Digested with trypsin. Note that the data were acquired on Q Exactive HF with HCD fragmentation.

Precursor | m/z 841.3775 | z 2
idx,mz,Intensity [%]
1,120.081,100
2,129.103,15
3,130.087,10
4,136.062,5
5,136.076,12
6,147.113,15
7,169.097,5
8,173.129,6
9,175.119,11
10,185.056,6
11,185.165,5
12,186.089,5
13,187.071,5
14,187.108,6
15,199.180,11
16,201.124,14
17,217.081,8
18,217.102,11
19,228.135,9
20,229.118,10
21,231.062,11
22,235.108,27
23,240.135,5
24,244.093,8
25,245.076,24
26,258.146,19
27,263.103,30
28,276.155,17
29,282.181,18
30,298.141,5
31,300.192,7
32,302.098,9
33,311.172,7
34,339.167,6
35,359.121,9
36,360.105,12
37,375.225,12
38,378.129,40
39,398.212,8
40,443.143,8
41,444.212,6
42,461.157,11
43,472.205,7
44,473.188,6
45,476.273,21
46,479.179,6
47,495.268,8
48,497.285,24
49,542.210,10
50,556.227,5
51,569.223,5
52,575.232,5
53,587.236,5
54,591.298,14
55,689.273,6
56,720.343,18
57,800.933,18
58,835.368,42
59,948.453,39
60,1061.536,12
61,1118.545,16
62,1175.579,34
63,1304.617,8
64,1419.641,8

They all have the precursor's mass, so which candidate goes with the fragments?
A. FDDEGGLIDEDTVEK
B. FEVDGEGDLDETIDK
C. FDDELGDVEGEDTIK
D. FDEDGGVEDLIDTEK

Answer A: FDDEGGLIDEDTVEK.

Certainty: 99%
Annotated peaks: y1+ +K at 147.113, y2+ +E at 276.155, y3+ +V at 375.225, y4+ +T at 476.273, y5+ +D at 591.298, y6+ +E at 720.343, y7+ +D at 835.368, y8+ +I at 948.453, y9+ +L at 1061.536, y11+ +GG at 1175.579, y12+ +E at 1304.617, y13+ +D at 1419.641, b2+ +FD at 263.103, b3+ +D at 378.129, y1-H2O+ at 129.103, y1-NH3+ at 130.087, y2-H2O+ at 258.146, a2+ at 235.108, internal-TV-CO at 173.129, internal-EG at 187.071, internal-TV at 201.124, internal-DT at 217.081, internal-GGL at 228.135, internal-ID at 229.118, internal-DD at 231.062, internal-EGG at 244.093, internal-DE at 245.076, internal-DEG at 302.098, internal-DEGG at 359.121, internal-DDE at 360.105, internal-IDED at 473.188, imm F at 120.081